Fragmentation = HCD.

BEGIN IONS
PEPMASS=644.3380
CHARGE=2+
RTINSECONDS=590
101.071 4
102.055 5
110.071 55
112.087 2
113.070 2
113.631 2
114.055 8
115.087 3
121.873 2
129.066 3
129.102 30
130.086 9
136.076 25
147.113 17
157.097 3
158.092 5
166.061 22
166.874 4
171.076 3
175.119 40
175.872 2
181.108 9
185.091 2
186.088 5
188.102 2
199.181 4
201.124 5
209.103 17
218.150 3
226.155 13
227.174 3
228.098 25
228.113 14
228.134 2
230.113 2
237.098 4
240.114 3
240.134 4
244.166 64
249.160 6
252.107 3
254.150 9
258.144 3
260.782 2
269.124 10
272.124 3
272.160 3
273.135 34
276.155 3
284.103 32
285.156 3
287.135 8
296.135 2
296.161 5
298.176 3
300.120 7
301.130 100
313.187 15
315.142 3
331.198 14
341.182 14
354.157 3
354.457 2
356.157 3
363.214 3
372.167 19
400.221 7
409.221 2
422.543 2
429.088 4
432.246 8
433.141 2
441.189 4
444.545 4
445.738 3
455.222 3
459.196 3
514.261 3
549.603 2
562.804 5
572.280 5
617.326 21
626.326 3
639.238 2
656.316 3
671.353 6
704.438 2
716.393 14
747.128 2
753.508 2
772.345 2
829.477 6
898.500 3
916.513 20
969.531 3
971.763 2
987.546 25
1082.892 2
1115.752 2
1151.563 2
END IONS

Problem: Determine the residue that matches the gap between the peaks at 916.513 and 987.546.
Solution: Here the gap is 71.033, a match for alanine (A) with its residue mass of 71.037.

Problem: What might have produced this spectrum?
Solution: YHASLVGQTSPK
ID confidence: 99%

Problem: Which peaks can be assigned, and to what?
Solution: b2 (301.130), y2 (244.166), immonium H (110.071), a2 (273.135), y1-H2O (129.102), immonium Y (136.076), y10 (987.546), y6 (617.326), y9 (916.513), b3 (372.167), y1 (147.113), internal HA (209.103), y3-H2O (313.187), y7 (716.393), y3 (331.198), y2-H2O (226.155), internal GQT-H2O (269.124), internal HA-CO (181.108), internal ASL-H2O (254.150), y1-NH3 (130.086), internal GQT (287.135), y4 (432.246), y8 (829.477), b6 (671.353), internal GQ (186.088), b5 (572.280), y11++ (562.804), internal GQ-CO (158.092), internal SL (201.124), b4-H2O (441.189), immonium Q (101.071), b4 (459.196), y10-H2O (969.531), internal VG (157.097), internal ASL (272.160), b3-H2O (354.157), internal VGQ (285.156), y9-H2O (898.500), internal HASL (409.221), internal HAS (296.135), internal SP (185.091), internal QT (230.113)